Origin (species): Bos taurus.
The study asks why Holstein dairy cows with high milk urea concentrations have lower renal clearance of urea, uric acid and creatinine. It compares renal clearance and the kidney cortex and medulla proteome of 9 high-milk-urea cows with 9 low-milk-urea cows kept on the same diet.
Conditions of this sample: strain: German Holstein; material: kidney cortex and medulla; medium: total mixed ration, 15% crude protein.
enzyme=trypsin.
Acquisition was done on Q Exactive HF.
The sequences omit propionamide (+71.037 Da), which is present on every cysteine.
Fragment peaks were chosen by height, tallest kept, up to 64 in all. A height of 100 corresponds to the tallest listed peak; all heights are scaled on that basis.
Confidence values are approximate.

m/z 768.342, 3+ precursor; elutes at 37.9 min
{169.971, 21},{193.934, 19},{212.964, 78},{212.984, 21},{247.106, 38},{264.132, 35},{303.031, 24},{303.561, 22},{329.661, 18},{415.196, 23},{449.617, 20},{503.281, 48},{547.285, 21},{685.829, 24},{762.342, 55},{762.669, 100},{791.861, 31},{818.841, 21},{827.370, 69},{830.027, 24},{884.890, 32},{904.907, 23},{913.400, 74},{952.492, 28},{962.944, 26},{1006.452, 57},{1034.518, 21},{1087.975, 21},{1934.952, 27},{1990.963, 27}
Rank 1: QYSVGDAPDYDRSQW(+31.99)LNEK, 80%
Assignments: 762.669: precursor-NH3+++, 913.400: y15++, 827.370: y13++, 1006.452: y17++, 762.342: precursor-H2O+++, 503.281: y4, 264.132: a2, 884.890: y14++, 791.861: y12++, 962.944: y16++, 685.829: y10++, 1087.975: y18++